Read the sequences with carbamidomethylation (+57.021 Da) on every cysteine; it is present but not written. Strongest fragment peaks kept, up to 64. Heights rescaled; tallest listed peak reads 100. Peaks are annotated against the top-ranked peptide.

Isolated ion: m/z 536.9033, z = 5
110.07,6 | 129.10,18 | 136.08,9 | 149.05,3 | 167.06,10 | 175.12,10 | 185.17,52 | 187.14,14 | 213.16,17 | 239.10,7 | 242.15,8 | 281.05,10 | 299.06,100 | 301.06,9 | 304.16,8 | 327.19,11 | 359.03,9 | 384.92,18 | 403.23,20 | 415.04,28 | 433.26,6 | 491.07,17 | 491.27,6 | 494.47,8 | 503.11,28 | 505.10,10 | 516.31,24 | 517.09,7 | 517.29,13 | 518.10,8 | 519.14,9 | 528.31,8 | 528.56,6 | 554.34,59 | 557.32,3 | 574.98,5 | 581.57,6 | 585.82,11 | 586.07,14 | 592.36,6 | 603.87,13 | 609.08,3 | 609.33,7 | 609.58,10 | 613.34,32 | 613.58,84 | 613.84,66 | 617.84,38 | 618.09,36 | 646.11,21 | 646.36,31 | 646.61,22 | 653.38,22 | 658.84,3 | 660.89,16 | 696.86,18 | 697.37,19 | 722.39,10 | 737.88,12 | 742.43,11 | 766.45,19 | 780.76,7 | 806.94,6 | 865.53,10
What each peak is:
- Imm-H, 110.07
- Imm-Y, 136.08
- y1, 175.12
- a2, 185.17
- b2, 213.16
- y2, 304.16
- y5^2, 327.19
- y3, 403.23
- y7^2, 433.26
- y21^5, 494.47
- y4, 516.31
- y22^5, 517.09
- y22^5 M+1, 517.29
- y10^2, 554.34
- y11^2, 603.87
- y5, 653.38
- y12^2, 660.89
- b19^3, 722.39
- b12^2, 737.88
- y13^2, 742.43
- y6, 766.45
- y20^3, 780.76
- y14^2, 806.94
- y7, 865.53
Best hit: VLQDDKKLQEYNVGGKVIHLVER - 99%
Elemental formula: C119H198N34O36
Taxon: Homo sapiens

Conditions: Source species: Homo sapiens. Proteins were cut into peptides with trypsin. Peptide fragmentation: HCD.